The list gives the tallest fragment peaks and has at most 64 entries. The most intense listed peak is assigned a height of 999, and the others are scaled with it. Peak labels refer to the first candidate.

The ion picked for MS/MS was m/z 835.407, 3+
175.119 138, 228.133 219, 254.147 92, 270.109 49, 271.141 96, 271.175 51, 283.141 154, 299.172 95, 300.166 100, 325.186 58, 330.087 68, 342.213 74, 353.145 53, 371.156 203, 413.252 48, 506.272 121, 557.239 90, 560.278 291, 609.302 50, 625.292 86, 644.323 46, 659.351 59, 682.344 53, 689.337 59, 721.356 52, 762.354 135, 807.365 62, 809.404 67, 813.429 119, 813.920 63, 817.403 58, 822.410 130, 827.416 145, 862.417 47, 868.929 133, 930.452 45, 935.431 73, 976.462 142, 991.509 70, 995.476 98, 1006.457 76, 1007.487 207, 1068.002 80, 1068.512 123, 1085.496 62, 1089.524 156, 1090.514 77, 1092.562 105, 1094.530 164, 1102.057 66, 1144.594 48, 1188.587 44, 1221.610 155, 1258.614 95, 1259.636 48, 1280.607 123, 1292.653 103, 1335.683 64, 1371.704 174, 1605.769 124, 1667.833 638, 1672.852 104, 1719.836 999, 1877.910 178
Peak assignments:
m/z 175.119: y(1) +R
m/z 625.292: y(5)
m/z 762.354: y(6) +H
m/z 976.462: y(8) +DV
m/z 1089.524: y(9) +I
m/z 1188.587: y(10) +V
m/z 1335.683: y(11) +F
m/z 1719.836: y(14) +PTE[Carbamidomethyl]
m/z 1877.910: y(16) +GT
m/z 1068.002: y(19) 2+ +GAE
m/z 228.133: b(3) +GVA
m/z 299.172: b(4) +A
m/z 1605.769: y(13)-NH3
m/z 930.452: y(16)-H2O 2+
m/z 995.476: y(17)-NH3 2+
m/z 1094.530: y(20)-H2O 2+
m/z 609.302: b(8)-H2O
m/z 271.175: a(4)
m/z 271.141: AAAG internal
m/z 1068.512: y(19) 2+ 13C
Shortlist:
#1 GVAAAGAEGTPTE[Carbamidomethyl]FVIDVHGETYR 0.70
#2 something else 0.30

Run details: Sample: Pseudomonas aeruginosa BWHPSA046. Sample conditions: strain: PAO1; material: total cell lysate; extract: streptavidin enrichment of desthiobiotin-clicked proteins. Peptides were produced with trypsin as the protease. These spectra were measured on Q Exactive Plus. Fragment m/z values are singly charged equivalents where a charge could be assigned, and as recorded otherwise.